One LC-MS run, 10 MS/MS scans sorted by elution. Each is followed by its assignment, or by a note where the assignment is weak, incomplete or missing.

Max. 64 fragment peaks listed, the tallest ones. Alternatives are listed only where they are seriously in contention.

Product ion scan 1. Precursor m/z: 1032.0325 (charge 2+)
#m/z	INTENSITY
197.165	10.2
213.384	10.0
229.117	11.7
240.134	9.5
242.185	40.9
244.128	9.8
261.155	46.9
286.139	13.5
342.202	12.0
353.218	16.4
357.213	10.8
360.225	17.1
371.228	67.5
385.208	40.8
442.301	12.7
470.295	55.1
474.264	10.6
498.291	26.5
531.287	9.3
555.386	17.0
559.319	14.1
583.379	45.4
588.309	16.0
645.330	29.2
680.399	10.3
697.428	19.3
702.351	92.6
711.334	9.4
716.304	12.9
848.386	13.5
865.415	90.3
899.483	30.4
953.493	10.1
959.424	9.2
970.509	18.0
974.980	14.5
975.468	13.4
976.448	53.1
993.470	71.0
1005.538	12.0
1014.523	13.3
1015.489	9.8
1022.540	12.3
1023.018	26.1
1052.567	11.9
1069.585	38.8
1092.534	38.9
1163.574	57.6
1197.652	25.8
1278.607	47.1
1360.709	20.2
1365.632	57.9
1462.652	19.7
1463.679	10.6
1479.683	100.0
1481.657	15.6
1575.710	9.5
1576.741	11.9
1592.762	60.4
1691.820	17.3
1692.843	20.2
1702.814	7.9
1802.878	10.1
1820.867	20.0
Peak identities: y2 at 261.155 | y3 at 360.225 | y4 at 474.264 | y5 at 531.287 | y6 at 588.309 | y7 at 645.330 | y8 at 702.351 | y9 at 865.415 | y10 at 993.470 | y11 at 1092.534 | y12 at 1163.574 | y13 at 1278.607 | y14 at 1365.632 | y15 at 1479.683 | y16 at 1592.762 | y17 at 1691.820 | y18 at 1820.867 | y19++ at 974.980 | b2 at 242.185 | b3 at 371.228 | b4 at 470.295 | b5 at 583.379 | b6 at 697.428 | b8 at 899.483 | b9 at 970.509 | b10 at 1069.585 | b11 at 1197.652 | b12 at 1360.709 | b17 at 1702.814 | y2-NH3 at 244.128 | y9-NH3 at 848.386 | y10-NH3 at 976.448 | y15-NH3 at 1462.652 | y18-H2O at 1802.878 | b3-H2O at 353.218 | b6-NH3 at 680.399 | b9-NH3 at 953.493 | b10-NH3 at 1052.567 | a4 at 442.301 | a5 at 555.386 | parent-NH3++ at 1023.018 | internal EV at 229.117 | internal DAV at 286.139 | internal EVL at 342.202 | internal KEV at 357.213
First choice: LKEVLNSDAVQYGGGGNVNK selected as M+1 (high)

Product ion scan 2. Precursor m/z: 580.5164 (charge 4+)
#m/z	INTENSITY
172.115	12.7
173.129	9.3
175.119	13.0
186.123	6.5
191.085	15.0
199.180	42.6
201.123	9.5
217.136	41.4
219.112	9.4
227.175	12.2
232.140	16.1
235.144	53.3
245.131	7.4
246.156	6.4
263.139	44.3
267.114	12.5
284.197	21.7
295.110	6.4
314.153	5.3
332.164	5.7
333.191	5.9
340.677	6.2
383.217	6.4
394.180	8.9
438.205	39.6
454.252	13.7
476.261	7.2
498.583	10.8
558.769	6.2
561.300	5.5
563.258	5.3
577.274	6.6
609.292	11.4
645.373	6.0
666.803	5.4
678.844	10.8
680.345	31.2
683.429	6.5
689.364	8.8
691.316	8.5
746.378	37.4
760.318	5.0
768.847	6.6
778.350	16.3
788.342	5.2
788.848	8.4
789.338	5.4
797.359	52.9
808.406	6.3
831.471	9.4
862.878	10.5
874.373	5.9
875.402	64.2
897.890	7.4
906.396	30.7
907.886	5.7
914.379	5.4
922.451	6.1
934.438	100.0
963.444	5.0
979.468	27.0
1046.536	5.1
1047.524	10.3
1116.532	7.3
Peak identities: y1 at 175.119 | y2 at 246.156 | y3 at 383.217 | y4 at 454.252 | y6 at 680.345 | y6++ at 340.677 | y7 at 808.406 | y8 at 922.451 | y9 at 979.468 | y10 at 1116.532 | y10++ at 558.769 | y11++ at 609.292 | y12++ at 666.803 | y14++ at 768.847 | y15++ at 797.359 | y16++ at 862.878 | y17++ at 906.396 | b2 at 263.139 | b3 at 394.180 | y6-NH3++ at 332.164 | y15-NH3++ at 788.848 | y17-NH3++ at 897.890 | b2-H2O at 245.131 | a2 at 235.144
First choice: VYMISMGGFDTHGNQPEAHAR selected as M+1 (high)

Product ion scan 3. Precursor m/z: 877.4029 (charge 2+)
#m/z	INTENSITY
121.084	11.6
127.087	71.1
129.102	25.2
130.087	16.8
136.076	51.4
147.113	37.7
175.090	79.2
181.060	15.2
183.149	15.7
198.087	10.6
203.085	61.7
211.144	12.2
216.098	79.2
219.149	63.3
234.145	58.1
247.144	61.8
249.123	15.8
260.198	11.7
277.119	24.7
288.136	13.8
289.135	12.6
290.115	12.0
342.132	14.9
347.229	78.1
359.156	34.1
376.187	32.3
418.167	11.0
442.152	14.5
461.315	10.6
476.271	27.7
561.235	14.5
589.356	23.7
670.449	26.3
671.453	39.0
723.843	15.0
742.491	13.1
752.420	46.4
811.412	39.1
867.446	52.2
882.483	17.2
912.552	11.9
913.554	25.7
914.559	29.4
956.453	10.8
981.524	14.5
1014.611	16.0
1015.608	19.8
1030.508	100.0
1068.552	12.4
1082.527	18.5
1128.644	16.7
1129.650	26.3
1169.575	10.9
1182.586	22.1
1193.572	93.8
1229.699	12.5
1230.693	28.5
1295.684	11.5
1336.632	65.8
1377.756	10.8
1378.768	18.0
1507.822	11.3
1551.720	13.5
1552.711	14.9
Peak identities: y1 at 147.113 | y2 at 260.198 | y3 at 347.229 | y4 at 476.271 | y5 at 589.356 | y6 at 752.420 | y7 at 867.446 | y8 at 1030.508 | y9 at 1193.572 | y10 at 1336.632 | y12 at 1551.720 | b2 at 203.085 | b3 at 290.115 | b5 at 561.235 | y1-H2O at 129.102 | y1-NH3 at 130.087 | y11-H2O++ at 723.843 | a2 at 175.090 | internal SQ-H2O at 198.087 | internal SQ at 216.098 | internal SQE[+14.0157] at 359.156 | immonium Y at 136.076 | y12 13C at 1552.711
First choice: AMSQE[+14.0157]YYDYLESLK (fairly high)

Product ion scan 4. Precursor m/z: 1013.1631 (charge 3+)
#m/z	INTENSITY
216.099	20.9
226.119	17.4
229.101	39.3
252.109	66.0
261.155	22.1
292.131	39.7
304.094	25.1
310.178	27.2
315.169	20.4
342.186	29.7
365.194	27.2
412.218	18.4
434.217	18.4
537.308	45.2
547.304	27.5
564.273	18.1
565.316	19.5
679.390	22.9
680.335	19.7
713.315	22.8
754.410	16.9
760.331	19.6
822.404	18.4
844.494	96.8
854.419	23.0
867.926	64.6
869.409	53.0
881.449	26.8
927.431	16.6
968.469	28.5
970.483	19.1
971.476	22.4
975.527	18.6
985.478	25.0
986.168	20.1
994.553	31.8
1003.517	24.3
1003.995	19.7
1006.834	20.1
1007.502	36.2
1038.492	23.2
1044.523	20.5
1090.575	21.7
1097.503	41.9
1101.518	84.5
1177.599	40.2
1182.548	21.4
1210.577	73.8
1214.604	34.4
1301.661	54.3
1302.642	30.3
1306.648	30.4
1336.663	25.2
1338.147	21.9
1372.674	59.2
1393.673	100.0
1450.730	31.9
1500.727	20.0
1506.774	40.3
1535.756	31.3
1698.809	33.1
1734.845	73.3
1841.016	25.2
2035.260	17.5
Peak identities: y2 at 310.178 | y6 at 679.390 | y8 at 881.449 | y10 at 1101.518 | y11 at 1214.604 | y12 at 1301.661 | y13 at 1372.674 | y14 at 1535.756 | y15 at 1698.809 | y17++ at 970.483 | y25++ at 1336.663 | b2 at 252.109 | b3 at 365.194 | b5 at 565.316 | b11 at 1097.503 | b12 at 1210.577 | b18++ at 968.469 | b4-H2O at 434.217 | b5-H2O at 547.304 | parent-H2O+++ at 1006.834 | internal NLS at 315.169
First choice: HNLSISGGSEDLKYYASLGYSDQGAIYK selected as M+1 (high)

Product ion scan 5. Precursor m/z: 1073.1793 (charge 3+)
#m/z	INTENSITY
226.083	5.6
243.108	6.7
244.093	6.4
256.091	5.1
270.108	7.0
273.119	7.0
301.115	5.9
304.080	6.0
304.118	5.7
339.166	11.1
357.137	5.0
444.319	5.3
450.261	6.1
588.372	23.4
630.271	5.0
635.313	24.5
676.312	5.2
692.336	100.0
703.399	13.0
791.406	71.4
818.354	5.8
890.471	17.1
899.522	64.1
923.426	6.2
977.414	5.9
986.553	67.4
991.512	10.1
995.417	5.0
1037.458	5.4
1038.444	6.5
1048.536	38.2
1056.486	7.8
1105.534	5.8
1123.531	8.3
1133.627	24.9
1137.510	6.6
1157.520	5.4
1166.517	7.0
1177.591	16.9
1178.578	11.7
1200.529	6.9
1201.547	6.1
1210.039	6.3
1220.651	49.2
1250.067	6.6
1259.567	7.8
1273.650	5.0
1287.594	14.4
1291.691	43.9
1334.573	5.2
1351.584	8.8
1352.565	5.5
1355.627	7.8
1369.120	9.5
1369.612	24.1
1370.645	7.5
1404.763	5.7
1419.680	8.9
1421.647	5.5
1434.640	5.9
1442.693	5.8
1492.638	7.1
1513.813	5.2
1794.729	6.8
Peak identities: y4 at 444.319 | y6 at 588.372 | y7 at 703.399 | y9 at 899.522 | y9++ at 450.261 | y10 at 986.553 | y11 at 1133.627 | y12 at 1220.651 | y13 at 1291.691 | y14 at 1404.763 | b6 at 630.271 | b8 at 818.354 | b13 at 1351.584 | b3-H2O at 339.166 | b18-H2O at 1794.729 | internal GTN at 273.119 | internal NEG at 301.115
First choice: EINEGSSTGTNNFSSGETIASFSPVDGSLIAK selected as M+1 (medium); EINEGSSTGTN[+0.9840]NFSSGETIASFSPVDGSLIAK (very low)
Deamidation and a 13C precursor both add about 1 Da.

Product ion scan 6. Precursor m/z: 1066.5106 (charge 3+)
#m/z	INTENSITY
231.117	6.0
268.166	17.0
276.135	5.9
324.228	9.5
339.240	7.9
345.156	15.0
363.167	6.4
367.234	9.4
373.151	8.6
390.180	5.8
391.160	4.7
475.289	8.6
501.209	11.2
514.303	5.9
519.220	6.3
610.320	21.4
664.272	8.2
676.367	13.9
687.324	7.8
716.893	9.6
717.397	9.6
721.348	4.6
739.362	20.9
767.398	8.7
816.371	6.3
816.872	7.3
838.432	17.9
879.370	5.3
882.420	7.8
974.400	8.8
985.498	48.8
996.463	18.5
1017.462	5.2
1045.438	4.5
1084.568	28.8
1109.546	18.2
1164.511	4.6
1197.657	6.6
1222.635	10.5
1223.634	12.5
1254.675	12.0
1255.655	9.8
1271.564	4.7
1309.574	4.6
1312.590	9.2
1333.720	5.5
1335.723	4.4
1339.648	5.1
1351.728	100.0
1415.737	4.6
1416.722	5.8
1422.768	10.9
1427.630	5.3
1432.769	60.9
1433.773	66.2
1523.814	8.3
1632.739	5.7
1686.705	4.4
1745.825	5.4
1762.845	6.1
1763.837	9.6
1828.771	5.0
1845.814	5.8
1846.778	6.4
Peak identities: y6 at 610.320 | y7 at 739.362 | y8 at 838.432 | y9 at 985.498 | y10 at 1084.568 | y11 at 1197.657 | y12 at 1254.675 | y13 at 1351.728 | y13++ at 676.367 | y14 at 1422.768 | y15 at 1523.814 | y24++ at 1339.648 | b4 at 391.160 | b5 at 519.220 | y7-H2O at 721.348 | y13-H2O at 1333.720 | b4-H2O at 373.151 | b5-H2O at 501.209 | b6-H2O at 664.272 | b8-H2O at 879.370 | b16-NH3 at 1828.771 | a4 at 363.167 | internal PGL at 268.166 | internal FQ at 276.135 | internal PGLV at 367.234 | internal GGFQ at 390.180 | internal PGLVF at 514.303
First choice: EGGFQYNTDFKEQETAPGLVFVEGGTFTK selected as M+1 (fairly high)

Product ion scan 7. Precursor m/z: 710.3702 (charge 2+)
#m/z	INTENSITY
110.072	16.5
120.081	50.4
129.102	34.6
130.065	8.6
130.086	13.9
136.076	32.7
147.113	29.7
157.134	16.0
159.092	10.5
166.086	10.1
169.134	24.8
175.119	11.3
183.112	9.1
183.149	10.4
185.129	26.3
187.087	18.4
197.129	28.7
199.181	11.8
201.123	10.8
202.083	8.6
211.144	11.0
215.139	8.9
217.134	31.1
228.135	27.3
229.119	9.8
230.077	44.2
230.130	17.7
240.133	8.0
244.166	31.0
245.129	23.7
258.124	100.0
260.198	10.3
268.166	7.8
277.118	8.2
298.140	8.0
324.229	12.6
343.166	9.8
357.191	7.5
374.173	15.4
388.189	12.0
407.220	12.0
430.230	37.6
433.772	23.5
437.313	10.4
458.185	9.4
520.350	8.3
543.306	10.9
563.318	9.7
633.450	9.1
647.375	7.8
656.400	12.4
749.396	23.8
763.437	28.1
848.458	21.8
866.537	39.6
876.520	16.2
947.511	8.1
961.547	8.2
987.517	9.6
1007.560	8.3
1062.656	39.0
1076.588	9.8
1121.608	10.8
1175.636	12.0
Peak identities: y1 at 147.113 | y2 at 244.166 | y5 at 563.318 | y6 at 749.396 | y7 at 848.458 | y8 at 961.547 | y9 at 1076.588 | b2 at 230.077 | b3 at 343.166 | b4 at 458.185 | y1-H2O at 129.102 | y1-NH3 at 130.086 | a2 at 202.083 | immonium Y at 136.076 | immonium W at 159.092
First choice: DNLDLVWGVYPK selected as M+1 (high)

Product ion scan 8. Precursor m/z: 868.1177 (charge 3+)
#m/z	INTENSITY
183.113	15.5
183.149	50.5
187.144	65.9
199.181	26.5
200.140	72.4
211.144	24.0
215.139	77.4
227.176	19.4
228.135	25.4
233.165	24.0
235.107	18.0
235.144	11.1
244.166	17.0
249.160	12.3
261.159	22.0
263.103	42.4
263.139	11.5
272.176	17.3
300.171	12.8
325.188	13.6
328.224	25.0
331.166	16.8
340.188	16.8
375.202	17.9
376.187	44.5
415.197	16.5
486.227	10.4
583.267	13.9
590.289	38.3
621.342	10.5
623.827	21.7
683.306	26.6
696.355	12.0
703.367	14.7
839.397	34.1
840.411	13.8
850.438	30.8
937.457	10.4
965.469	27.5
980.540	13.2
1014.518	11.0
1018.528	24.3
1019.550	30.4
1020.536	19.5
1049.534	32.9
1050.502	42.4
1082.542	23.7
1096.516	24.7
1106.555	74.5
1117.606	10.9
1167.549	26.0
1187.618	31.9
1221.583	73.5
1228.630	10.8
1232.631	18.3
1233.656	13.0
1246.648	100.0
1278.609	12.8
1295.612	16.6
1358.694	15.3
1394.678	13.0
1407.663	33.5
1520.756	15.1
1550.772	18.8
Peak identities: y2 at 261.159 | y3 at 375.202 | y5 at 590.289 | y6 at 703.367 | y7 at 850.438 | y8 at 965.469 | y9 at 1096.516 | y10 at 1167.549 | y11 at 1295.612 | y12 at 1394.678 | y14 at 1550.772 | y20++ at 1082.542 | y22++ at 1187.618 | b2 at 228.135 | b3 at 325.188 | y4-NH3 at 486.227 | a2 at 200.140 | internal PIE at 340.188 | internal DFL at 376.187
First choice: NLPIEGADLKGVVQAMDFLSQNNK selected as M+1 (high)

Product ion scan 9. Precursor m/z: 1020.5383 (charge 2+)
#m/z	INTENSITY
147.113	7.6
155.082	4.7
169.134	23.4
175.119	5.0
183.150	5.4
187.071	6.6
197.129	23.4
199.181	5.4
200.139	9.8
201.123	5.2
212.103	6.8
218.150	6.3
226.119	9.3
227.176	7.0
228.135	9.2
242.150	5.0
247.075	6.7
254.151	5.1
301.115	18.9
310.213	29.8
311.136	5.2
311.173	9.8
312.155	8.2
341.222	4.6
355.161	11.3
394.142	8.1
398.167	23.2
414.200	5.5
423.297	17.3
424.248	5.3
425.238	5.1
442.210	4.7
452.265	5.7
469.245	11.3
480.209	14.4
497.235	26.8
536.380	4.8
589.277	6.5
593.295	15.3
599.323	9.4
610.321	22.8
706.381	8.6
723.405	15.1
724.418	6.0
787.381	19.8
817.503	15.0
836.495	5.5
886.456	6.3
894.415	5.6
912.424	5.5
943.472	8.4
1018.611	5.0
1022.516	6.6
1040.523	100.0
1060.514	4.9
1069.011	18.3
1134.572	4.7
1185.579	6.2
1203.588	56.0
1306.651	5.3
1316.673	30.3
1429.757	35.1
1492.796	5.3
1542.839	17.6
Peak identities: y1 at 147.113 | y2 at 218.150 | y5 at 599.323 | y7 at 787.381 | y8 at 886.456 | y9 at 943.472 | y10 at 1040.523 | y11 at 1203.588 | y12 at 1316.673 | y13 at 1429.757 | y14 at 1542.839 | b2 at 187.071 | b3 at 301.115 | b4 at 398.167 | b5 at 497.235 | b6 at 610.321 | b7 at 723.405 | b8 at 836.495 | y2-H2O at 200.139 | y2-NH3 at 201.123 | y10-H2O at 1022.516 | y11-H2O at 1185.579 | b5-NH3 at 480.209 | b6-NH3 at 593.295 | b7-NH3 at 706.381 | internal PG at 155.082 | internal PV-CO at 169.134 | internal PV at 197.129 | internal II-CO at 199.181 | internal NP at 212.103 | internal II at 227.176 | internal PGV at 254.151 | internal PVI at 310.213 | internal NPV at 311.173 | internal PVII at 423.297 | internal PGVGM at 442.210 | internal PVIII at 536.380 | internal PGVGMF at 589.277
First choice: DANPVIIIYPGVGMFSFAK selected as M+1 (high)

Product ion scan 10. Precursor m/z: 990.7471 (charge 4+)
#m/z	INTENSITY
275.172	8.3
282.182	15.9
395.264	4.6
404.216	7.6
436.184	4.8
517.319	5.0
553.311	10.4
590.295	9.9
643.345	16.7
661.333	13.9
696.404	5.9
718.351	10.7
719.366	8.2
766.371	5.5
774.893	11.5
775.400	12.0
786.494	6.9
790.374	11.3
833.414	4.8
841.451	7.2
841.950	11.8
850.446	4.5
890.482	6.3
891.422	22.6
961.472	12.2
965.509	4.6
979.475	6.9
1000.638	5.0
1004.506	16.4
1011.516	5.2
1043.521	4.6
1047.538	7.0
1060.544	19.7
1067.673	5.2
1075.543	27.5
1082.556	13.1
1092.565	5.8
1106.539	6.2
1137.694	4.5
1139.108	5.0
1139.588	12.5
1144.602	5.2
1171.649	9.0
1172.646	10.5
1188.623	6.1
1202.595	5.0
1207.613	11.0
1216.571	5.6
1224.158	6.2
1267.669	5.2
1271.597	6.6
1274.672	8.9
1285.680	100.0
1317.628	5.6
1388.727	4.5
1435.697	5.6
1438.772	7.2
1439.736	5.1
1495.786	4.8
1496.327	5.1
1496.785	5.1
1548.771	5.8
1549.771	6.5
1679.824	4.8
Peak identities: y3 at 275.172 | y4 at 404.216 | y5 at 590.295 | y6 at 661.333 | y7 at 790.374 | y8 at 891.422 | y9 at 1004.506 | y10 at 1075.543 | y11 at 1188.623 | y12 at 1285.680 | y12++ at 643.345 | y21++ at 1082.556 | y22++ at 1139.588 | b4 at 517.319 | b6 at 719.366 | b13 at 1549.771 | b16++ at 979.475 | y12-H2O at 1267.669 | b9-H2O at 1043.521 | b23-H2O++ at 1271.597 | internal PIA at 282.182 | internal IPIA at 395.264 | internal YGNT at 436.184
First choice: KFQLSDDQVFNNIMNYGNTTAASIPIALTEAWEAGK selected as M+2 (fairly high)

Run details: Sample organism: Maribacter sp. MAR_2009_72. The proteins underwent trypsin digestion. MS2 spectra: HCD, acquired on Q Exactive HF.